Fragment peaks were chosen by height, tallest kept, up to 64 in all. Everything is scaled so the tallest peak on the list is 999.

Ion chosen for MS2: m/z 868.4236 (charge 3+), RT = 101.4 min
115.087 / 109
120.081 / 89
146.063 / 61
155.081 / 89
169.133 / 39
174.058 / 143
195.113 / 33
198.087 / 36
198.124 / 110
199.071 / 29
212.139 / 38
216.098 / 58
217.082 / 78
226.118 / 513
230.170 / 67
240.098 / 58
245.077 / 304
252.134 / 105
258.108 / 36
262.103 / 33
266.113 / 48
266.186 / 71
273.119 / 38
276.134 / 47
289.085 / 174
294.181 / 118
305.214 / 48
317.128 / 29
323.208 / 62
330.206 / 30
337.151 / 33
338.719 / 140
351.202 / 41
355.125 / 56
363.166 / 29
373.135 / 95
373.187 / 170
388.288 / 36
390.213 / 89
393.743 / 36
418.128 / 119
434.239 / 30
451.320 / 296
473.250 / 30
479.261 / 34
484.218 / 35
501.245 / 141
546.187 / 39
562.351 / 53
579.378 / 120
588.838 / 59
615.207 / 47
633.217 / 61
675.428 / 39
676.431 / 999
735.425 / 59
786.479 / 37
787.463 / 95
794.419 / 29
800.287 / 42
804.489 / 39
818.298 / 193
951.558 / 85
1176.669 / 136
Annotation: 451.320 [y1 +K[+304.2071]]; 579.378 [y2 +Q]; 676.431 [y3 +P]; 338.719 [y3++]; 804.489 [y4 +Q]; 951.558 [y5 +F]; 1176.669 [y7 +PQ]; 588.838 [y7++]; 735.425 [y10++ +PPV]; 174.058 [b1 +[+42.0106]-M]; 289.085 [b2 +D]; 418.128 [b3 +E]; 546.187 [b4 +Q]; 633.217 [b5 +S]; 818.298 [b7 +QG]; 562.351 [y2-NH3]; 330.206 [y3-NH3++]; 786.479 [y4-H2O]; 787.463 [y4-NH3]; 615.207 [b5-H2O]; 800.287 [b7-H2O]; 146.063 [a1]; 155.081 [int. GP]; 195.113 [int. PP]; 198.087 [int. QS-H2O]; 198.124 [int. PQ-CO]; 216.098 [int. QS]; 217.082 [int. DE-CO]; 226.118 [int. PQ]; 240.098 [int. EQ-H2O]; 245.077 [int. DE]; 252.134 [int. GPP]; 258.108 [int. EQ]; 273.119 [int. SQG]; 276.134 [int. QF]; 294.181 [int. PPV]; 317.128 [int. QGM]; 351.202 [int. GPPV]; 355.125 [int. DEQ-H2O]; 373.135 [int. DEQ]; 373.187 [int. PQF]; 501.245 [int. PQFQ]; 120.081 [Imm-F]; 305.214 [whole tag]
Proposed peptide: [+42.0106]-MDEQSQGMQGPPVPQFQPQK[+304.2071] (prob. 99%)
Modifications: acetylation on the N-terminus and a TMTpro tag on K20
Molecular formula: C106[13C]7H176N28[15N]2O36S2
Cleavages seen: 13 of 19
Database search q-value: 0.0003
Taxon: Homo sapiens
Measured neutral mass: 2602.249 Da

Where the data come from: The sample analysed here came from Homo sapiens. Digest: trypsin. The spectra come from Orbitrap Exploris 480, and fragmentation was by HCD.